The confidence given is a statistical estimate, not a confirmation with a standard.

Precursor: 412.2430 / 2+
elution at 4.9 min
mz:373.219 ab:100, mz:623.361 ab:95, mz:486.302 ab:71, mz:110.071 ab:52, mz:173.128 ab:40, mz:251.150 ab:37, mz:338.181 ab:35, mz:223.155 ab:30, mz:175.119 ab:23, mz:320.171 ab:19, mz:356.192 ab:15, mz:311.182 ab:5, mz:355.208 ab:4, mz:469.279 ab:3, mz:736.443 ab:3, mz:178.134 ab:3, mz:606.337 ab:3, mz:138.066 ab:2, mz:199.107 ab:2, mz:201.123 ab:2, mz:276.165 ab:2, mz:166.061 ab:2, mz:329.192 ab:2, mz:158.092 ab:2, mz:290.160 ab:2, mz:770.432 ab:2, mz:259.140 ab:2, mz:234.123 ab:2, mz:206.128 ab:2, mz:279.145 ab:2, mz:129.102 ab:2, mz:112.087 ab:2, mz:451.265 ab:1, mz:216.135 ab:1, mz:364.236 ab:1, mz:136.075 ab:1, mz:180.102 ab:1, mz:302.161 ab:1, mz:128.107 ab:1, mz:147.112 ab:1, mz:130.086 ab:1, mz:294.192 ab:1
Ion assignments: 110.071 [immonium H], 112.087 [immonium R-NH3], 158.092 [y1-NH3], 173.128 [a2], 175.119 [y1], 199.107 [int(PT)], 201.123 [b2], 223.155 [int(LH-CO)], 251.150 [int(LH)], 259.140 [y2-NH3], 276.165 [y2], 320.171 [b3-H2O], 338.181 [b3], 355.208 [y3-H2O], 356.192 [y3-NH3], 364.236 [int(LHI)], 373.219 [y3], 451.265 [b4], 469.279 [y4-NH3], 486.302 [y4], 606.337 [y5-NH3], 623.361 [y5], 736.443 [y6]
Proposed sequence: SLHIPTR (almost certain)
PTMs: none; Molecular formula: C36H62N12O10; Theoretical neutral mass: 822.4712 Da; Error: +0.3 ppm; Share of listed intensity explained: 94%; Backbone bonds with an ion: 6 of 6; Measured neutral mass: 822.471 Da

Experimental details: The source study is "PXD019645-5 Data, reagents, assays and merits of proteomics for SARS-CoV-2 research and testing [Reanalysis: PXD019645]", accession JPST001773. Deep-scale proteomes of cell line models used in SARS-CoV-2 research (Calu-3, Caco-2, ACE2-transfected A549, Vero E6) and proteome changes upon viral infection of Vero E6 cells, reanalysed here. Digestion: trypsin. The spectra were recorded on Orbitrap Fusion Lumos.